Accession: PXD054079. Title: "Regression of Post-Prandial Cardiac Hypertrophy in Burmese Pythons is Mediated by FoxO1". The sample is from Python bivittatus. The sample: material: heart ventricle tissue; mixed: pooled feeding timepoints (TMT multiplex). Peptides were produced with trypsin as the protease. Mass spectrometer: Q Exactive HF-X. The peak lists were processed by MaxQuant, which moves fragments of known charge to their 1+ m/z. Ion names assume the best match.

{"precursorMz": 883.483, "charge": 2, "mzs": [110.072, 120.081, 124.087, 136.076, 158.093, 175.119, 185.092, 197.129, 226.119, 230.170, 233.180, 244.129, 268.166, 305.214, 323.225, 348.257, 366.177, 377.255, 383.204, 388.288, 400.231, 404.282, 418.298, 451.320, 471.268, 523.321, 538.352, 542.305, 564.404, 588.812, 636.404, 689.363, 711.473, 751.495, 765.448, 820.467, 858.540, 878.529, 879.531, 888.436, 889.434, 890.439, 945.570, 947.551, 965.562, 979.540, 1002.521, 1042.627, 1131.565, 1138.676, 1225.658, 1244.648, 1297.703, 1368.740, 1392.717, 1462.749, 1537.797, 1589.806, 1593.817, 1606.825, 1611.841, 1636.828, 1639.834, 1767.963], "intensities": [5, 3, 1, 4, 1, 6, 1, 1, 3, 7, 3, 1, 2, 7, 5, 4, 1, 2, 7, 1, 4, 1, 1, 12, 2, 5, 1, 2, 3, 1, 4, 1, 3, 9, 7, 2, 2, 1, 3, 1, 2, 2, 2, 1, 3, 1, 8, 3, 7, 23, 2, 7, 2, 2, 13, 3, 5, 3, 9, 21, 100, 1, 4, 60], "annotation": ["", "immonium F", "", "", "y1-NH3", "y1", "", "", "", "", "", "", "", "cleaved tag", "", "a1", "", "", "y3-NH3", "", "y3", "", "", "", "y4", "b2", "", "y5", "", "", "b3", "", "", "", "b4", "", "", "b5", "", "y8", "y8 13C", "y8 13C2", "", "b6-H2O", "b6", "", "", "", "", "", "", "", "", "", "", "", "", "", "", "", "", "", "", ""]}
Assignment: (+304.21)-AFLELSMQAAPQR
Assignment confidence: 0.90
Modifications: a TMTpro tag on the N-terminus | Formula: C72[13C]7H129N19[15N]2O22S | Monoisotopic mass: 1764.9517 Da | Share of listed intensity explained: 15% | Backbone bonds with an ion: 9 of 12 | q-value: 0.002 | Taxon: Python bivittatus